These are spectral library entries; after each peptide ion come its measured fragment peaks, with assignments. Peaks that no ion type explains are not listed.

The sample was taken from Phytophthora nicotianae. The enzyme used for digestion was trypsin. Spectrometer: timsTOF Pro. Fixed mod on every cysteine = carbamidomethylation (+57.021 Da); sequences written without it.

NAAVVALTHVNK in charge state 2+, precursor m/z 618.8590
257.126,8(b3) 356.197,13(b4) 360.223,1(y3)
438.235,6(b5-NH3) 455.268,4(b5) 497.284,10(y4)
526.313,5(y10^2) 598.332,13(y5) 621.372,6(b7-H2O)
694.394,3(y6-NH3) 711.417,25(y6) 740.430,3(b8)
782.450,70(y7) 864.499,4(y8-NH3) 877.494,1(b9)
881.522,75(y8) 948.565,2(a10) 976.555,2(b10)
980.589,31(y9) 1051.627,21(y10) 1122.656,5(y11)
1236.707,100(p)
Certainty: firm

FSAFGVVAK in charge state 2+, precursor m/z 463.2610
217.098,5(b2-H2O) 276.136,2(internal-AFG) 306.146,5(b3)
317.223,10(y3) 375.205,2(internal-AFGV) 403.237,1(internal-FGVV)
454.258,2(p-H2O^2) 473.311,27(y5) 620.373,31(y6)
691.414,87(y7) 760.436,4(y8-H2O) 778.449,100(y8)
Certainty: firm